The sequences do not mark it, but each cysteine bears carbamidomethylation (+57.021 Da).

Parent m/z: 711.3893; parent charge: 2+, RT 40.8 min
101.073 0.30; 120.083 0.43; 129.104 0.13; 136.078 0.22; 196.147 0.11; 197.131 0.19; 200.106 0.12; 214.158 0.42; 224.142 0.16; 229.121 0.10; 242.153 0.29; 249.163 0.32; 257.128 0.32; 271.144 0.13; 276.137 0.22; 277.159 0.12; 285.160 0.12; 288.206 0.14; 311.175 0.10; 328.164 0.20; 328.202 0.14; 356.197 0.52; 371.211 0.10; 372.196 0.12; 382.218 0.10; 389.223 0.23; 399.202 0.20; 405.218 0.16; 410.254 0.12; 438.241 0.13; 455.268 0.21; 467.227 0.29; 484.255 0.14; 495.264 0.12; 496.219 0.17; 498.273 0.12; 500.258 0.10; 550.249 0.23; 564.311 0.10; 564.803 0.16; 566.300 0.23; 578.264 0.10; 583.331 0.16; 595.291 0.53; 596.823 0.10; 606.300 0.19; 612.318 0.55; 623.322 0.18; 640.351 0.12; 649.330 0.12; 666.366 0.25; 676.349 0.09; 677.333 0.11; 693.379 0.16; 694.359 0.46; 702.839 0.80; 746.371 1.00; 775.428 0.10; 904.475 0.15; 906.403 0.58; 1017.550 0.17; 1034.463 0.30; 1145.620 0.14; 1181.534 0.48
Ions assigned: 101.073: immonium Q, 129.104: y_1-H2O+, 136.078: immonium Y, 249.163: a_2+, 277.159: b_2+, 405.218: b_3+, 564.311: y_9-H2O++, 564.803: b_9-H2O++, 775.428: y_6+, 904.475: y_7+, 1017.550: y_8+, 1145.620: y_9+
Best candidate: LYQLELEEKEK - good
Molecular formula: C64H104N14O22; Precursor error: +13.4 ppm; Explained intensity: 14%; Order not fixed by the main ion series: L1-Y2, L6-K11
Probable second peptide in the scan: QLFQCPVCQSR, charge 2, m/z 711.85; its peaks: 242.153: b_2+, 389.223: b_3+, 550.249: y_4+, 746.371: y_6+, 906.403: y_7+, 1034.463: y_8+, 1181.534: y_9+

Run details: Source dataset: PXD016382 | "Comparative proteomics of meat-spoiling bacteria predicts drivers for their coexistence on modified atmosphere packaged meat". Recorded for this sample: material: bacterial cells; medium: meat simulation medium; time: exponential growth phase. Protein digestion was performed with trypsin. For these measurements the instrument was Q Exactive HF-X and fragmentation was done by HCD.